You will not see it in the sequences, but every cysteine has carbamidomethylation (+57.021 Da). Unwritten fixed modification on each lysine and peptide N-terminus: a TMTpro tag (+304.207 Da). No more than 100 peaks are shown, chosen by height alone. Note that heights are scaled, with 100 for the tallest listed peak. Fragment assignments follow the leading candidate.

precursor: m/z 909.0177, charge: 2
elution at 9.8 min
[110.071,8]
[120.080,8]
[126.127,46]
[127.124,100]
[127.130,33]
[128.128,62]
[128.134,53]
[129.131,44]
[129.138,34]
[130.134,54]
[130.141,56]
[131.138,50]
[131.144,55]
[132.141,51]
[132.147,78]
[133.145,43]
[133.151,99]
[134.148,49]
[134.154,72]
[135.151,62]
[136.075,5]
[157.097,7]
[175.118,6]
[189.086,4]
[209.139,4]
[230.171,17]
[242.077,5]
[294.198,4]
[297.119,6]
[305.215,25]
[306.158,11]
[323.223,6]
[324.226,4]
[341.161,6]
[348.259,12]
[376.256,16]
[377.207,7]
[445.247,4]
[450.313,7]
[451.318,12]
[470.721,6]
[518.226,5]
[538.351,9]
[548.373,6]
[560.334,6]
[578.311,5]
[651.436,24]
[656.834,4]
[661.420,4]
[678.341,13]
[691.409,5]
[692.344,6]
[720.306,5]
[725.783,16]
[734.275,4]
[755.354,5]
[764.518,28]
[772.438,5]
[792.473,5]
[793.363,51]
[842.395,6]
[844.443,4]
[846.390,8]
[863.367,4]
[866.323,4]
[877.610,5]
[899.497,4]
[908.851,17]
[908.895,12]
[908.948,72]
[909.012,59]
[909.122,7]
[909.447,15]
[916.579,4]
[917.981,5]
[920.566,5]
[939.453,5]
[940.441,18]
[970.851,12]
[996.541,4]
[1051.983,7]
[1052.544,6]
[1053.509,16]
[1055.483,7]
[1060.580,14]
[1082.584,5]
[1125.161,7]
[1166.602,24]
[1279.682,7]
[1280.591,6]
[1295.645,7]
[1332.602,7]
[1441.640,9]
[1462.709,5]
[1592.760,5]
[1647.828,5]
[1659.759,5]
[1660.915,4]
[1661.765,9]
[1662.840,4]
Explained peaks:
451.318	y1
538.351	y2
651.436	y3
764.518	y4
877.610	y5
678.341	b4
793.363	b5
940.441	b6
1053.509	b7
1166.602	b8
1279.682	b9
909.012	precursor++
120.080	F immonium
305.215	cleaved tag
126.127	tag reporter
127.124	tag reporter
127.130	tag reporter
128.128	tag reporter
128.134	tag reporter
129.131	tag reporter
129.138	tag reporter
130.134	tag reporter
130.141	tag reporter
131.138	tag reporter
131.144	tag reporter
132.141	tag reporter
132.147	tag reporter
133.145	tag reporter
133.151	tag reporter
134.148	tag reporter
134.154	tag reporter
135.151	tag reporter
Proposed sequence: GNSDDFILISK
Chance of being right: 99%
Elemental formula: C69[13C]14H135N15[15N]4O25 | Calculated monoisotopic mass: 1816.0228 Da | Explained intensity: 72% | Bonds covered: 7 of 10 | Protein match: TBC1 domain family member 5 (TBC1D5, Q92609) | Residues: 710-720 | Measured neutral mass: 1816.021 Da

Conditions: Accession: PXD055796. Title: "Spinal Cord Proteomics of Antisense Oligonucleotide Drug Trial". Organism of origin: Homo sapiens. Urea lysis, LysC/trypsin digestion, HLB desalting, TMT labelling with a pooled internal standard per batch, high-pH reversed-phase offline fractionation, nano C18 180-min gradient, data-dependent HCD MS/MS on Orbitrap Astral. Experimental condition: run type: fraction series; material: spinal cord tissue; extract: high-pH reversed-phase peptide fraction; fraction: 87. Digestion: trypsin. Instrument: Orbitrap Astral; fragmentation: HCD.